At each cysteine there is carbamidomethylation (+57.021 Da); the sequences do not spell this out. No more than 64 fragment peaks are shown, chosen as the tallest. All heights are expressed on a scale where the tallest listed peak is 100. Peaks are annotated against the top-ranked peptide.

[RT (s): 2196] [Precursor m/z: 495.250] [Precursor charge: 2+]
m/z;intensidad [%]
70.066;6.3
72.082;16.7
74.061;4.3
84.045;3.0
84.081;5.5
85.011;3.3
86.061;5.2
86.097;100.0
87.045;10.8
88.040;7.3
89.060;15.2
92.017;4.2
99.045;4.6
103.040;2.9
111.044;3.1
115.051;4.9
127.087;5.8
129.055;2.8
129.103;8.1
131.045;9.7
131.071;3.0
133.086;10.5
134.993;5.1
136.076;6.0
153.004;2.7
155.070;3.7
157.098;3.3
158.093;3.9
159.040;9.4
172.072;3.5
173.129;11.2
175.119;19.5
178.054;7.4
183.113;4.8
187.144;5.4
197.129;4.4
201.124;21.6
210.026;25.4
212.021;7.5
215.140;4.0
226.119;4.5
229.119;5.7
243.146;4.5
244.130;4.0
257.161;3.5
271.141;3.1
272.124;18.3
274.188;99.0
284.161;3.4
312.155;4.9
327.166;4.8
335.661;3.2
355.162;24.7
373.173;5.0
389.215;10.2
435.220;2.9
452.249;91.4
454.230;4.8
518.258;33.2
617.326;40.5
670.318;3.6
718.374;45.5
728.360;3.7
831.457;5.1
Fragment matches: 175.119 [y(1) +R] | 274.188 [y(2) +V] | 389.215 [y(3) +D] | 518.258 [y(4) +E] | 617.326 [y(5) +V] | 718.374 [y(6) +T] | 831.457 [y(7) +L] | 159.040 [b(1) +(carb)-D] | 272.124 [b(2) +L] | 373.173 [b(3) +T] | 158.093 [y(1)-NH3] | 257.161 [y(2)-NH3] | 355.162 [b(3)-H2O] | 454.230 [b(4)-H2O] | 131.045 [a(1)] | 244.130 [a(2)] | 173.129 [internal TV-CO] | 183.113 [internal TV-H2O] | 187.144 [internal LT-CO] | 197.129 [internal LT-H2O] | 201.124 [internal TV] | 215.140 [internal LT] | 229.119 [internal VE] | 72.082 [V immonium] | 74.061 [T immonium] | 84.045 [E-H2O immonium] | 86.097 [L/I immonium] | 88.040 [D immonium]
Sequence: (carb)-DLTVEDVR, 0.85
PTMs: carbamylation on the N-terminus
Intensity explained: 64%
Bonds covered: 7 of 7
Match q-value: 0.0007
Source protein: Putative Ferredoxin-NADP(+) reductase (NITINOP_2791, A0A0S4KTH1)
Residues: 86-93
Taxon: Candidatus Nitrospira
Observed mass: 988.485 Da

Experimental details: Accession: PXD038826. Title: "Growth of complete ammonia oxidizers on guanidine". The origin of the sample is Candidatus Nitrospira inopinata. The peptides come from proteins digested with trypsin. Setup: Q Exactive HF, HCD.